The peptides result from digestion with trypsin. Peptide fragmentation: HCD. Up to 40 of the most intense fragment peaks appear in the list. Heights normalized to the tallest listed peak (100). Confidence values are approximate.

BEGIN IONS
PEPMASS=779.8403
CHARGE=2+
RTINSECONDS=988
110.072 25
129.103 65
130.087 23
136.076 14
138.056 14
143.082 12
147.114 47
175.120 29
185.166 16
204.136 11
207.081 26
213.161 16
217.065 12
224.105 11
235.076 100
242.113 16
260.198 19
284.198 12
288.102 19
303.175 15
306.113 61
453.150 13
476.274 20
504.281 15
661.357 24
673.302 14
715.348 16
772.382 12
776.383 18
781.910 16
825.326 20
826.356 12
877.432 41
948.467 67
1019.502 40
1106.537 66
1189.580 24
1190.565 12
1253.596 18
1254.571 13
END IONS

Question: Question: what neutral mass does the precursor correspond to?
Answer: Multiplying (m/z − 1.00728) by 2 gives a neutral mass of 1557.666 Da.

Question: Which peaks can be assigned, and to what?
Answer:
- y1 +K, 147.114
- y2 +L, 260.198
- y4 +SE, 476.274
- y6 +NA, 661.357
- y7 +D, 776.383
- y8 +T, 877.432
- y9 +A, 948.467
- b2 +M[Oxidation]S, 235.076
- b3 +A, 306.113
- y1-H2O, 129.103
- y1-NH3, 130.087
- b2-H2O, 217.065
- b3-CH4SO, 242.113
- b3-H2O, 288.102
- a2, 207.081

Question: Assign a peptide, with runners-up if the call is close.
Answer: M[Oxidation]SAMSSATDNASELK [99%]

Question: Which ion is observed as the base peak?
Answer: m/z: 235.076 | Ion: b2 | Description: the first 2 residues (MS), charge 1+

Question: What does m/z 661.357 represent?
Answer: Ion y6 is the peak at m/z 661.357: the last 6 residues (NASELK), charge 1+.